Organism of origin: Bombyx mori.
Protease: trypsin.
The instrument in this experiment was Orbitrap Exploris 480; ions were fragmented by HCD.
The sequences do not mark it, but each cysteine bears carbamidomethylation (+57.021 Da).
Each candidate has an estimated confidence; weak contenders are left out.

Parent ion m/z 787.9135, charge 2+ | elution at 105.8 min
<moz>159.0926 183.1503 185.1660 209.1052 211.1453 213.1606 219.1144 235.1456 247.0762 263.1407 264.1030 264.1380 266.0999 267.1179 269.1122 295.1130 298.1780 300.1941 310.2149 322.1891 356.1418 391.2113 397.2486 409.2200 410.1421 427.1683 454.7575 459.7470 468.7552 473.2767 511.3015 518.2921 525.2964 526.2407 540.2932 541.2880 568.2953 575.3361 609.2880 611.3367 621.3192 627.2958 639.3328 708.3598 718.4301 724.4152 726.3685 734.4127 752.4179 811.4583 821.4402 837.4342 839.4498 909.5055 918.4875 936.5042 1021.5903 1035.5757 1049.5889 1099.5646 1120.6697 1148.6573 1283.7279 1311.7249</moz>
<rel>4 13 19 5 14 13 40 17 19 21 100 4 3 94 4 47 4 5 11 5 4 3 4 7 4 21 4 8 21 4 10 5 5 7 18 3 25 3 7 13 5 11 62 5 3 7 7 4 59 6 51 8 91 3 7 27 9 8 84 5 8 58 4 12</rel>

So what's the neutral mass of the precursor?
First m/z − 1.00728, then × 2: 1573.812 Da.

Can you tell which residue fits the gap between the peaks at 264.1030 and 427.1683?
Measured gap 163.0653 versus residue mass 163.0633: a match to tyrosine (Y).

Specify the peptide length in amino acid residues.
14 residues long.

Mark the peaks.
264.1030 [y2], 427.1683 [y3], 526.2407 [y4], 213.1606 [b2], 300.1941 [b3], 568.2953 [b5], 639.3328 [b6], 752.4179 [b7], 839.4498 [b8], 936.5042 [b9], 468.7552 [b9^2], 1049.5889 [b10], 525.2964 [b10^2], 1148.6573 [b11], 1311.7249 [b12], 247.0762 [y2-NH3], 410.1421 [y3-NH3], 621.3192 [b6-H2O], 734.4127 [b7-H2O], 821.4402 [b8-H2O], 918.4875 [b9-H2O], 459.7470 [b9-H2O^2], 185.1660 [a2], 611.3367 [a6], 811.4583 [a8], 1021.5903 [a10], 1120.6697 [a11], 1283.7279 [a12], 183.1503 [internal-PI-CO], 209.1052 [internal-HA], 211.1453 [internal-PI], 235.1456 [internal-VY-CO], 263.1407 [internal-VY], 267.1179 [internal-YM-CO], 295.1130 [internal-YM], 298.1780 [internal-LSP], 310.2149 [internal-PIV], 322.1891 [internal-HAL], 356.1418 [internal-SMH], 397.2486 [internal-SPIV], 409.2200 [internal-HALS], 473.2767 [internal-PIVY]

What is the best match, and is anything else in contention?
IVSMHALSPIVYMN
How sure: almost certain